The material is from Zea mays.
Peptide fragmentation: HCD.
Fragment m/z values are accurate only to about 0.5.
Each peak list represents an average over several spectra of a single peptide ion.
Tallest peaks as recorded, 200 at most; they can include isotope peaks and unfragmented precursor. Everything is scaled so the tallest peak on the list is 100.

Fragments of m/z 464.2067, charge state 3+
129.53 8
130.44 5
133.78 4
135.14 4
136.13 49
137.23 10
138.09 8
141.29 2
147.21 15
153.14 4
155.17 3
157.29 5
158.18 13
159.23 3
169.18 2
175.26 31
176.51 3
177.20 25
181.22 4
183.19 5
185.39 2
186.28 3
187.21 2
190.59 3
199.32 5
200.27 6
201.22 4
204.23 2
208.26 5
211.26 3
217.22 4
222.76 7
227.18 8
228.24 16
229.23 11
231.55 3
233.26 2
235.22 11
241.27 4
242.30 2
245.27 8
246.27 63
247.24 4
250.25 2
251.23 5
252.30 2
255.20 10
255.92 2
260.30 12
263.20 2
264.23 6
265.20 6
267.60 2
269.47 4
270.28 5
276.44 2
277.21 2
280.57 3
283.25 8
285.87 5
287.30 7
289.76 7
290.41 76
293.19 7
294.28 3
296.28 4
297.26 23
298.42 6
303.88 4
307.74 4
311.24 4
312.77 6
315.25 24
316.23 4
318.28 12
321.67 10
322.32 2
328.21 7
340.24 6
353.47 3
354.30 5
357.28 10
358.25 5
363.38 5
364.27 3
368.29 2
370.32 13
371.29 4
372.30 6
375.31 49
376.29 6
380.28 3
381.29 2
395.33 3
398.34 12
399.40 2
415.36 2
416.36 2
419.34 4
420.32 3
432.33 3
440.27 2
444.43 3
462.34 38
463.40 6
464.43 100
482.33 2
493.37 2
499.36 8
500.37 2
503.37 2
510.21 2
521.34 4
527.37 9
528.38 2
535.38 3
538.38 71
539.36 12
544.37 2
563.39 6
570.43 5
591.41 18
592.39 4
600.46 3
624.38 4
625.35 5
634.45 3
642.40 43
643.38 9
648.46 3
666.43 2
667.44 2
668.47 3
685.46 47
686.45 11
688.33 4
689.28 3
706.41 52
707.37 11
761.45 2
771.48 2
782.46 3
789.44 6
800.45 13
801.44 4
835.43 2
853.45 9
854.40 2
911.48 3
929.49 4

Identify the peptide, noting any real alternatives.
RASM[Oxidation]EDFYEAR
Posterior probability: 99%

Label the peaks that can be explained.
| m/z | ion |
|---|---|
| 136.13 | Y immonium |
| 158.18 | y1-NH3 or b3++ |
| 175.26 | y1 |
| 200.27 | a2 |
| 228.24 | b2 |
| 246.27 | y2 |
| 297.26 | b3-H2O |
| 315.25 | b3 |
| 357.28 | y3-H2O |
| 375.31 | y3 |
| 376.29 | y3 13C |
| 538.38 | y4 |
| 539.36 | y4 13C |
| 591.41 | b5 |
| 592.39 | b5 13C |
| 685.46 | y5 |
| 686.45 | y5 13C |
| 706.41 | b6 |
| 707.37 | b6 13C |
| 800.45 | y6 |
| 801.44 | y6 13C |
| 853.45 | b7 |
| 854.40 | b7 13C |
| 929.49 | y7 |

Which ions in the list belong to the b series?
b2, b3, b5, b6 and b7.